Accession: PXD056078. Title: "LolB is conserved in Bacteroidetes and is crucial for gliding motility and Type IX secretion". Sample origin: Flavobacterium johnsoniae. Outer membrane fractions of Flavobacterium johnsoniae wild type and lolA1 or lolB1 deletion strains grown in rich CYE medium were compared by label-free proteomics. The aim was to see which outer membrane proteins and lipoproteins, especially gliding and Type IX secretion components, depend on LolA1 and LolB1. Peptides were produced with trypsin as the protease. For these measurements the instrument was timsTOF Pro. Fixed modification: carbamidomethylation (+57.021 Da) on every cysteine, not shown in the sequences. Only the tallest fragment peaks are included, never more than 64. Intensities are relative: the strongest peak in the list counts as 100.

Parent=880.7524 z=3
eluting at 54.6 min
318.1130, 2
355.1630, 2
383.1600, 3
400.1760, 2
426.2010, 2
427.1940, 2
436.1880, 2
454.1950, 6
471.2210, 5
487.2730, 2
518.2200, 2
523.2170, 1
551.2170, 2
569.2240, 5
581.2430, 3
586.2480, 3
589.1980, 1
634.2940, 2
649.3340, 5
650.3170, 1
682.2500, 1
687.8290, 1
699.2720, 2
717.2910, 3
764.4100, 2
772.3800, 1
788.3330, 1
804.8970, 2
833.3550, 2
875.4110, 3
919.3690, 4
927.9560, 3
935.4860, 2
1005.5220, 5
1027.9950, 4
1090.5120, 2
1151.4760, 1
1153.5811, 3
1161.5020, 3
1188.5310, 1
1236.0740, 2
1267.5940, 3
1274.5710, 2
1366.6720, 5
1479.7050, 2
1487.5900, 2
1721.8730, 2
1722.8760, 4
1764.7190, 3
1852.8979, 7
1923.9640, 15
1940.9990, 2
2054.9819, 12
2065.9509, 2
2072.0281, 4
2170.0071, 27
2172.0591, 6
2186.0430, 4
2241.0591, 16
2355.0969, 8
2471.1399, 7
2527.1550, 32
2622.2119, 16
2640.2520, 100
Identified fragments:
- y6, 649.33
- y11, 1267.59
- y11(2+), 634.29
- y12 +V, 1366.67
- y14(2+) +EL, 804.90
- y15 +I, 1721.87
- y16 +M, 1852.90
- y17 +A, 1923.96
- y18 +M, 2054.98
- y18(2+), 1028.00
- y19 +D, 2170.01
- y20 +A, 2241.06
- y21 +N, 2355.10
- y23 +GD, 2527.16
- b4, 400.18
- b5 +A, 471.22
- b6 +D, 586.25
- b7 +M, 717.29
- b8 +A, 788.33
- b9 +M, 919.37
- b11 +IE, 1161.50
- b12 +L, 1274.57
- b4-NH3, 383.16
- b5-NH3, 454.20
- b6-NH3, 569.22
- b7-H2O, 699.27
- internal ADM, 318.11
- y15 M+1, 1722.88
Possible sequences:
1) LGDNADMAMIELVDFNELYN[-17.0265]GGKK: tentative
2) LGDNADMAMIELVDFN[-17.0265]ELYNGGKK: doubtful
The doubt is over which residue is modified.